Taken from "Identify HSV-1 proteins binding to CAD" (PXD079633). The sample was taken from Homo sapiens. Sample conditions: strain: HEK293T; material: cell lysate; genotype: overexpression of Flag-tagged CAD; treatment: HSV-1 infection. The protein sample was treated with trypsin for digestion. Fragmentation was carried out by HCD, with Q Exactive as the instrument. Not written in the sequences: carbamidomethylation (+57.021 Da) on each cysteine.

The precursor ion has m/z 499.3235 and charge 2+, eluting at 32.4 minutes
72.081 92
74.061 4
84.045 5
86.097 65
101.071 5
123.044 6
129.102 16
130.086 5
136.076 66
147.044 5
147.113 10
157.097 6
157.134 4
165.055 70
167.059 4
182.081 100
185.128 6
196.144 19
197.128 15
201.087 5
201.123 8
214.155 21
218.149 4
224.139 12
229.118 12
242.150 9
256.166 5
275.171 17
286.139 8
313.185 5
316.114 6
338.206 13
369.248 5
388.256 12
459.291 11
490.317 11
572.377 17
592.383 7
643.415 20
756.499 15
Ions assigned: Imm-L/I = 86.097 | a2 = 214.155 | y7 = 643.415 | y3 = 275.171 | y6 = 572.377 | y1-H2O = 129.102 | y8 = 756.499 | b3-NH3 = 338.206 | b2-H2O = 224.139 | y4 = 388.256 | parent-H2O(2+) = 490.317 | y5 = 459.291 | y1 = 147.113 | b2 = 242.150 | y2-NH3 = 201.123 | b6-H2O = 592.383 | a1 = 101.071 | internal AIGA = 313.185 | Imm-Q-NH3 = 84.045 | internal LALA = 369.248 | y1-NH3 = 130.086 | internal ALA = 256.166 | y2 = 218.149
First choice: QLLALAIGAK - 0.99
Formula: C46H84N12O12
Calculated mass: 996.6332 Da
Matched intensity: 41%
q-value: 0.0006
Protein: Multifunctional protein CAD (CAD, P27708)
Neutral mass: 996.632 Da
Stretches of unproven order: Q1-L2